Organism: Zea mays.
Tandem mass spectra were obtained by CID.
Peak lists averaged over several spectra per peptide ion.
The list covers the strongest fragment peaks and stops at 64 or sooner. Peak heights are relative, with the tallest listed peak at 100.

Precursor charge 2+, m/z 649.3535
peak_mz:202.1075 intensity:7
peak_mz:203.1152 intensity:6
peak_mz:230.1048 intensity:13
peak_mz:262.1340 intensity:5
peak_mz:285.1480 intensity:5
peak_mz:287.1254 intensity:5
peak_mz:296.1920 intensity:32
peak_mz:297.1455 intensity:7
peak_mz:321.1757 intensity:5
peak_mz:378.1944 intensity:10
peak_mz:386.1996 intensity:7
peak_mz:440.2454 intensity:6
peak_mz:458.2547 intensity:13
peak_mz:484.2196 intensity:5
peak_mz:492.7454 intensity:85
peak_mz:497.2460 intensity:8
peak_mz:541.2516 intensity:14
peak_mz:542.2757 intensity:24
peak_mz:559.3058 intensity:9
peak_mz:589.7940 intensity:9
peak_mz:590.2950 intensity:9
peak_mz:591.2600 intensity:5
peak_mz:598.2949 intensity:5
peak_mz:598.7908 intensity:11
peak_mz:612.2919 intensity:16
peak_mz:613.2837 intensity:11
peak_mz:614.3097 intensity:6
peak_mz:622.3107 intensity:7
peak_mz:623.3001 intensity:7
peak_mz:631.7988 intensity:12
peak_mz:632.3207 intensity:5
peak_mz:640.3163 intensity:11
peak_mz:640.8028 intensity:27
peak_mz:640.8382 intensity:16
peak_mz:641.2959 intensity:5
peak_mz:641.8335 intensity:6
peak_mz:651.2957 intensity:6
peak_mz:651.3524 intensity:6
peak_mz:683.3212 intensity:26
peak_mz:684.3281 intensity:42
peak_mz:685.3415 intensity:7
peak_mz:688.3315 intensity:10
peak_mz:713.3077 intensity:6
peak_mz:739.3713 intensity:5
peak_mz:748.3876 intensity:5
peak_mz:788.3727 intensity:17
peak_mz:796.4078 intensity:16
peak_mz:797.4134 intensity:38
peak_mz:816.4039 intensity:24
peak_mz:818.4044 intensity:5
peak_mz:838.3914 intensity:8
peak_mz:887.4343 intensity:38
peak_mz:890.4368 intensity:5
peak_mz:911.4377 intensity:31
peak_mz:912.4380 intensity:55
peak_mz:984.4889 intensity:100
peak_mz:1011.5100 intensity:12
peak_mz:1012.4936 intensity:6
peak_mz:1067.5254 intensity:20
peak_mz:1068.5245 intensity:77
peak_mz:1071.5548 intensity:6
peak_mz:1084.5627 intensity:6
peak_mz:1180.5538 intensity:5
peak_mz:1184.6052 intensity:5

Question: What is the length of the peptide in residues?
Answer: Number of residues: 12.

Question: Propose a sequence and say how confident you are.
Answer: LTVPAQETPVDK 99%

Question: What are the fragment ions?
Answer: y2 262.1340, b3-H2O 296.1920, y4-H2O 440.2454, y4 458.2547, y9-NH3++ 484.2196, y9++ 492.7454, y10++ 542.2757, y5 559.3058, precursor-H2O++ 640.3163, precursor-NH3++ 640.8382, y6 688.3315, b7 739.3713, y7 816.4039, y8 887.4343, y9 984.4889, y11 1184.6052

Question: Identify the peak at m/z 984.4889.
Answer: For m/z 984.4889, the assignment is y9: the last 9 residues (PAQETPVDK), charge 1+.